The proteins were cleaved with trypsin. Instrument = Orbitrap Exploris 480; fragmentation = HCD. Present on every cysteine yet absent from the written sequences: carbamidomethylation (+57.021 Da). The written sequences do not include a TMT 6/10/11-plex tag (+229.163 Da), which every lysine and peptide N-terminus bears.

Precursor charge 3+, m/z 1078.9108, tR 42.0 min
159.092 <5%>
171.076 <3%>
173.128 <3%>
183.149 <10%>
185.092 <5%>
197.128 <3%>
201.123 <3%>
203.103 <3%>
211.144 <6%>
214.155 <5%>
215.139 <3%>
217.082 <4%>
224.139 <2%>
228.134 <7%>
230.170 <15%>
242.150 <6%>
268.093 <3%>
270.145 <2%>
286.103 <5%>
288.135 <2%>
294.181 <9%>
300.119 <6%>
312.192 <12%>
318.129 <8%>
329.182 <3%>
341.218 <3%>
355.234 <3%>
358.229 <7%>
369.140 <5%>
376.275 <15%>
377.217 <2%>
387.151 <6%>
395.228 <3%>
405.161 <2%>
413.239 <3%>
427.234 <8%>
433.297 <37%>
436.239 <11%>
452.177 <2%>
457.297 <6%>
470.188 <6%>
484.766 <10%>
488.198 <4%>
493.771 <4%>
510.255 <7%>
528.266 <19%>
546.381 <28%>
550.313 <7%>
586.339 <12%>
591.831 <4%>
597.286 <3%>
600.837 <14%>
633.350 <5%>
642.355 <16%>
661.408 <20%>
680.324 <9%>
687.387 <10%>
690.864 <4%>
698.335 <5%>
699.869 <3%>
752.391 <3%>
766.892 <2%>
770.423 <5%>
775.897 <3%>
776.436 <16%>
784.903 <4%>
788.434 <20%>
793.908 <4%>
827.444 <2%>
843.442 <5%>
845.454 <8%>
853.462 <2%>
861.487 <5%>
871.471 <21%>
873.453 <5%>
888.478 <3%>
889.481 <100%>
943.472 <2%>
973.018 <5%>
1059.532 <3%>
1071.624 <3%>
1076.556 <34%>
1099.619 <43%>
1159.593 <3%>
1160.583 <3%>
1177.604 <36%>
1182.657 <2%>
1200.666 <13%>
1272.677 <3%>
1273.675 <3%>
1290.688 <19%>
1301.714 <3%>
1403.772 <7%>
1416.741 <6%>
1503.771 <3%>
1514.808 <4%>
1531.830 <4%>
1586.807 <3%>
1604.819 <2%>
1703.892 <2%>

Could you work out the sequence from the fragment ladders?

In neutral form, the 3+ precursor at m/z 1078.9108 has a mass of 3233.711 Da.

Here is the y series, read from the C-terminus and starting from water plus a proton (19.018):
y1 376.275: +357.257 = K(+229.16)
y2 433.297: +57.022 = G
y3 546.381: +113.084 = L/I
y4 661.408: +115.027 = D
y5 776.436: +115.028 = D
y7 1076.556: +300.120 = a gap that could be H + Y, or N + W
y8 1177.604: +101.048 = T
y9 1290.688: +113.084 = L/I
y10 1403.772: +113.084 = L/I
y11 1531.830: +128.058 = Q
Delta (MH+ - last y): 1702.89 = a gap, not read here

b ladder (N-terminus first), start = proton (1.007):
b1 358.229: +357.222 = Q with the terminal +229.16
b2 457.297: +99.068 = V
b3 586.339: +129.042 = E
b4 687.387: +101.048 = T
b5 788.434: +101.047 = T
b6 889.481: +101.047 = T
b8 1099.619: +210.138 = a gap that could be L/I + P
b9 1200.666: +101.047 = T
b10 1301.714: +101.048 = T
b11 1416.741: +115.027 = D
b12 1503.771: +87.030 = S
b13 1604.819: +101.048 = T
b14 1703.892: +99.073 = V

These steps get as far as QVETTT{210.138}TTDSTVQLLT{300.120}DDLGK, leaving the gaps open. L is written for L/I.

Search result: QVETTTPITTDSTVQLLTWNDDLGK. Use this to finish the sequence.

210.138 Da is PI, whose residues add up to 210.137.
300.120 Da is WN, whose residues add up to 300.122.
Its calculated mass is 3233.707 Da, and the precursor gives 3233.711.

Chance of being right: 99%
Annotation: 159.092 immonium W | 173.128 internal-TV-CO | 183.149 internal-PI-CO | 185.092 internal-TT-H2O | 197.128 internal-IT-H2O | 201.123 internal-TV | 203.103 internal-TT | 211.144 internal-PI | 214.155 internal-QL-CO | 215.139 internal-IT | 217.082 internal-TD | 228.134 internal-VQ | 230.170 intact tag | 242.150 internal-QL | 288.135 internal-TW | 294.181 internal-TPI-H2O | 300.119 internal-TTD-H2O | 312.192 internal-TPI | 318.129 internal-TTD | 329.182 internal-TVQ | 341.218 internal-VQL | 355.234 internal-QLL | 358.229 b(1) | 376.275 y(1) | 405.161 internal-TTDS | 413.239 internal-TTPI | 433.297 y(2) | 457.297 b(2) | 528.266 internal-PITTD | 546.381 y(3) | 586.339 b(3) | 661.408 y(4) | 687.387 b(4) | 770.423 b(5)-H2O | 776.436 y(5) | 788.434 b(5) | 861.487 a(6) | 871.471 b(6)-H2O | 873.453 y(6)-NH3 | 889.481 b(6) | 1059.532 y(7)-NH3 | 1071.624 a(8) | 1076.556 y(7) | 1099.619 b(8) | 1159.593 y(8)-H2O | 1160.583 y(8)-NH3 | 1177.604 y(8) | 1182.657 b(9)-H2O | 1200.666 b(9) | 1272.677 y(9)-H2O | 1273.675 y(9)-H2O isotope | 1290.688 y(9) | 1301.714 b(10) | 1403.772 y(10) | 1416.741 b(11) | 1503.771 b(12) | 1514.808 y(11)-NH3 | 1531.830 y(11) | 1586.807 b(13)-H2O | 1604.819 b(13) | 1703.892 b(14)